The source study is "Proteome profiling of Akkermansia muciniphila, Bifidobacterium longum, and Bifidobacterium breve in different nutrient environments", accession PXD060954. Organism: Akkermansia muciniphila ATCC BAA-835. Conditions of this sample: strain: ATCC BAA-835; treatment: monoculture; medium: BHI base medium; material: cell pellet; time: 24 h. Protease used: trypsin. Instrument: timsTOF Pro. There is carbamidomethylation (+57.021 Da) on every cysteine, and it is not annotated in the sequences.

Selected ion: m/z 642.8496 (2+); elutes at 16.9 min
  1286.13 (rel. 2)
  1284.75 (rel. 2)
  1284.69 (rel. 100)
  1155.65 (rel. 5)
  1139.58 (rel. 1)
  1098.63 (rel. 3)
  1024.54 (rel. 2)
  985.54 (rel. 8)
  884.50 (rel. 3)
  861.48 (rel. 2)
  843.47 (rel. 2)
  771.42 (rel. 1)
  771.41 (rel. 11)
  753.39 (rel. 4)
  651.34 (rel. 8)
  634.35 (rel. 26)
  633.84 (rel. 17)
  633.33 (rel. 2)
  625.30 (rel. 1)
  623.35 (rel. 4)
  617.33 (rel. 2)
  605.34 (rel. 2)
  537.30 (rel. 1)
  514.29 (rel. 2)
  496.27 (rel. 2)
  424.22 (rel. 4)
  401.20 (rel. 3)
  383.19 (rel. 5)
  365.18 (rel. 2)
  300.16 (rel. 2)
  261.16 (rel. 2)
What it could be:
1. EGITLHPIYNK, firm, 99%
PTMs: none | Molecular formula: C59H93N15O17 | Monoisotopic mass: 1283.6874 Da | Precursor mass error: -2.1 ppm | Matched intensity: 94% | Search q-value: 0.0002 | Source protein: Methylmalonyl-CoA mutase (Amuc_1984, B2UNS9) | Protein positions: 48-58 | Protein's organism: Akkermansia muciniphila | Measured neutral mass: 1283.685 Da
Annotated peaks:
  1286.13 (rel. 2) ?
  1284.75 (rel. 2) ?
  1284.69 (rel. 100) p+
  1155.65 (rel. 5) y10+
  1139.58 (rel. 1) ?
  1098.63 (rel. 3) y9+
  1024.54 (rel. 2) b9+
  985.54 (rel. 8) y8+
  884.50 (rel. 3) y7+
  861.48 (rel. 2) b8+
  843.47 (rel. 2) b8-H2O+
  771.42 (rel. 1) ?
  771.41 (rel. 11) y6+
  753.39 (rel. 4) ?
  651.34 (rel. 8) b6+
  634.35 (rel. 26) y5+
  633.84 (rel. 17) p-H2O++
  633.33 (rel. 2) b6-H2O+
  625.30 (rel. 1) ?
  623.35 (rel. 4) a6+
  617.33 (rel. 2) y5-NH3+
  605.34 (rel. 2) ?
  537.30 (rel. 1) y4+
  514.29 (rel. 2) b5+
  496.27 (rel. 2) b5-H2O+
  424.22 (rel. 4) y3+
  401.20 (rel. 3) b4+
  383.19 (rel. 5) b4-H2O+
  365.18 (rel. 2) ?
  300.16 (rel. 2) b3+
  261.16 (rel. 2) y2+